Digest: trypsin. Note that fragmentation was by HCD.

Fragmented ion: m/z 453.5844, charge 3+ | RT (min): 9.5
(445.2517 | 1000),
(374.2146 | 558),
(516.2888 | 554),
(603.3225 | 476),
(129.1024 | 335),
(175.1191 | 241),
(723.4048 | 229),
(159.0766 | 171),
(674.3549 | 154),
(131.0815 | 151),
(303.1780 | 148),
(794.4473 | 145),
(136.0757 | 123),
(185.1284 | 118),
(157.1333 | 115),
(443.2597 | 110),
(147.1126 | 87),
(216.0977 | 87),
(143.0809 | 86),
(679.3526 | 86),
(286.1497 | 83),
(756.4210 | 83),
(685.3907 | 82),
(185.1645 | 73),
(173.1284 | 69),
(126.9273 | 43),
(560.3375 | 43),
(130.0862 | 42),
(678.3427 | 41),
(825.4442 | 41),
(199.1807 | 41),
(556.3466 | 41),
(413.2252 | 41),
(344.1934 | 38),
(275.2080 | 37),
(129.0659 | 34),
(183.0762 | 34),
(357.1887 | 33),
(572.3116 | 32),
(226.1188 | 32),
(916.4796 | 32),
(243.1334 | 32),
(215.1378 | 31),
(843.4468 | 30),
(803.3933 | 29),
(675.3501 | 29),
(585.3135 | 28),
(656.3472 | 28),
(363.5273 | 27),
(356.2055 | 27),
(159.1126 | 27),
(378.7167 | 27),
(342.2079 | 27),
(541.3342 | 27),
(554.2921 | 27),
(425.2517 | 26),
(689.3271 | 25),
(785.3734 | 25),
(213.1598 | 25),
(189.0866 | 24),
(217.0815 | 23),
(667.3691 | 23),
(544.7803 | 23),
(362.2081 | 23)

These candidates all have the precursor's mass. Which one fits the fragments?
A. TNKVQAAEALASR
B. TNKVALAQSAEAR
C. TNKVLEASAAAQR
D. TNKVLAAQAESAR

C; TNKVLEASAAAQR. For the b and y ions, the match counts are 5 for A, 5 for B, 17 for C and 7 for D.

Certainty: high, 99%
Assignments: 131.08 -> internal AS-CO, 143.08 -> internal AA, 159.08 -> internal AS, 175.12 -> y1, 185.16 -> internal VL-CO, 213.16 -> internal VL, 215.14 -> internal LE-CO, 216.10 -> b2, 243.13 -> internal LE, 286.15 -> y2-NH3, 303.18 -> y2, 344.19 -> b3, 356.21 -> y3-H2O, 357.19 -> y3-NH3, 374.21 -> y3, 378.72 -> b7^2, 413.23 -> b8-H2O^2, 425.25 -> b4-H2O, 443.26 -> b4, 445.25 -> y4, 516.29 -> y5, 556.35 -> b5, 585.31 -> y6-H2O, 603.32 -> y6, 656.35 -> y7-H2O, 667.37 -> b6-H2O, 674.35 -> y7, 685.39 -> b6, 756.42 -> b7, 803.39 -> y8, 825.44 -> b8-H2O, 843.45 -> b8, 916.48 -> y9